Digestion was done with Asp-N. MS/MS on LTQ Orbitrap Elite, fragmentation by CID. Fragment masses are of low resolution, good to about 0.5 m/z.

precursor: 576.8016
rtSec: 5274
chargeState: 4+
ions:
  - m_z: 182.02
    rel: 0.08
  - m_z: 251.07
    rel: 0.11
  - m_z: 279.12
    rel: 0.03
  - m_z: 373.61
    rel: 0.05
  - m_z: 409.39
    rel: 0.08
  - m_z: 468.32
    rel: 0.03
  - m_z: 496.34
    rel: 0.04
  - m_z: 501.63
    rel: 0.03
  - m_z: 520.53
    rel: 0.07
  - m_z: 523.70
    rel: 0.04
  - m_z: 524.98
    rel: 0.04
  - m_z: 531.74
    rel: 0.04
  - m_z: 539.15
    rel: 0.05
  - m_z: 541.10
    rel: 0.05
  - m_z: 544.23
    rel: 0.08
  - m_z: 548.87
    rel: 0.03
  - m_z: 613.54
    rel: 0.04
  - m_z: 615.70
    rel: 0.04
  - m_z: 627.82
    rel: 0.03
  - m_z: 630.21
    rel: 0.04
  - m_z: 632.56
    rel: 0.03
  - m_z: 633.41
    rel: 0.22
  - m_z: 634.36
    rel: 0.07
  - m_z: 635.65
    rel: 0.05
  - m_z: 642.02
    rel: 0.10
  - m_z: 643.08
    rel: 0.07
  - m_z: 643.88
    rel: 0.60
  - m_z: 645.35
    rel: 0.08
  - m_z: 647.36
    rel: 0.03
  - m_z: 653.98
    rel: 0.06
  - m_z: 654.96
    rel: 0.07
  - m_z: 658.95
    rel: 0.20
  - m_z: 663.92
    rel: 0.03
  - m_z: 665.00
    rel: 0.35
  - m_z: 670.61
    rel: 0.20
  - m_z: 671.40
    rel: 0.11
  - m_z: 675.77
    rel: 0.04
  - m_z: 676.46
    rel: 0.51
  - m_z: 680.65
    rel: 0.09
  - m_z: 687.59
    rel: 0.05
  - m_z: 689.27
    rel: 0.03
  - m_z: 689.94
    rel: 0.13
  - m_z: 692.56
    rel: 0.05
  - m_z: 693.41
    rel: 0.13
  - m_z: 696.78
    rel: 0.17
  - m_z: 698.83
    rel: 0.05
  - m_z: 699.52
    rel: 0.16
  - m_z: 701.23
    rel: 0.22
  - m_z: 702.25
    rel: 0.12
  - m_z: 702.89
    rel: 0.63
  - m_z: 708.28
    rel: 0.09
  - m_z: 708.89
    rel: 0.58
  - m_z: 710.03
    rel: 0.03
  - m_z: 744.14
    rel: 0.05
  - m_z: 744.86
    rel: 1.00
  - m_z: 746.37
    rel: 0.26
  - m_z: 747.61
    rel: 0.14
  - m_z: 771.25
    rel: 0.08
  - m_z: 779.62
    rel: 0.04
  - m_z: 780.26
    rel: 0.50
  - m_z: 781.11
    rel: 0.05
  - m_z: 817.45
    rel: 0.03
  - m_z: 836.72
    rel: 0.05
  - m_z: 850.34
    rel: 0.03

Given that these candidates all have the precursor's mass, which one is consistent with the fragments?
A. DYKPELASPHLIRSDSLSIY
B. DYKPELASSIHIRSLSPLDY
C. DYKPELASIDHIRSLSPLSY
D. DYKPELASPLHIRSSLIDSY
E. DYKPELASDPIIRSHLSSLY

E

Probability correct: 99%
Explained peaks: 182.02 -> y1+, 251.07 -> a2+, 279.12 -> b2+, 633.41 -> b5+ or y17+++, 642.02 -> b17+++, 676.46 -> y18+++, 701.23 -> y12++ or y6-H2O+, 744.86 -> y13++, 746.37 -> b6+, 780.26 -> y14++, 817.45 -> b7+